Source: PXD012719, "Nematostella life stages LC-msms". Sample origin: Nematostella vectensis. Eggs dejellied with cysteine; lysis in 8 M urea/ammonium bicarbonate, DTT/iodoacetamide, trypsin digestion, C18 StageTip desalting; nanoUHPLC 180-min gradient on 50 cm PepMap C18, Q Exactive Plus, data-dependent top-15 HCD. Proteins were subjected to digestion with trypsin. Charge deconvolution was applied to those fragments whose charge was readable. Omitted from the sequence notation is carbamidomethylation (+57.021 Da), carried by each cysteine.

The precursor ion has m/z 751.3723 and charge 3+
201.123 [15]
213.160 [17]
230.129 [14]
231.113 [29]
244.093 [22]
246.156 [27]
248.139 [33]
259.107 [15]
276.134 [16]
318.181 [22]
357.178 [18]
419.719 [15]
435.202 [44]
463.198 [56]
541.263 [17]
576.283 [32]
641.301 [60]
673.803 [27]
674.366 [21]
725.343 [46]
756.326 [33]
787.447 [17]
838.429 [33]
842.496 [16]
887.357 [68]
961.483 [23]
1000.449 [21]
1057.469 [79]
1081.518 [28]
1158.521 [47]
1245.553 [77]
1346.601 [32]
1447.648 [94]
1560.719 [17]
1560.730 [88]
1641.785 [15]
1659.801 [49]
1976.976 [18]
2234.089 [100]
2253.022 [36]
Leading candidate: QFGFLVLTTSTGIMDHEEAR
Probability correct: 0.99
Alternative assignments: none close
Mods: none
Elemental formula: C99H154N26O32S
Theoretical neutral mass: 2251.0943 Da
Precursor mass error: +0.3 ppm
Intensity explained: 62%
Organism: Nematostella vectensis
Labelled peaks:
201.123 [15] = unassigned
213.160 [17] = int(LV)
230.129 [14] = unassigned
231.113 [29] = unassigned
244.093 [22] = unassigned
246.156 [27] = y2
248.139 [33] = a2
259.107 [15] = b2-NH3
276.134 [16] = b2
318.181 [22] = int(GFL)
357.178 [18] = unassigned
419.719 [15] = unassigned
435.202 [44] = unassigned
463.198 [56] = b4-NH3
541.263 [17] = unassigned
576.283 [32] = b5-NH3
641.301 [60] = y5
673.803 [27] = y12++
674.366 [21] = b6-H2O
725.343 [46] = unassigned
756.326 [33] = y6
787.447 [17] = b7-H2O
838.429 [33] = unassigned
842.496 [16] = unassigned
887.357 [68] = unassigned
961.483 [23] = unassigned
1000.449 [21] = y8
1057.469 [79] = y9
1081.518 [28] = unassigned
1158.521 [47] = y10
1245.553 [77] = y11
1346.601 [32] = y12
1447.648 [94] = y13
1560.719 [17] = unassigned
1560.730 [88] = y14
1641.785 [15] = y15-H2O
1659.801 [49] = y15
1976.976 [18] = y18
2234.089 [100] = unassigned
2253.022 [36] = unassigned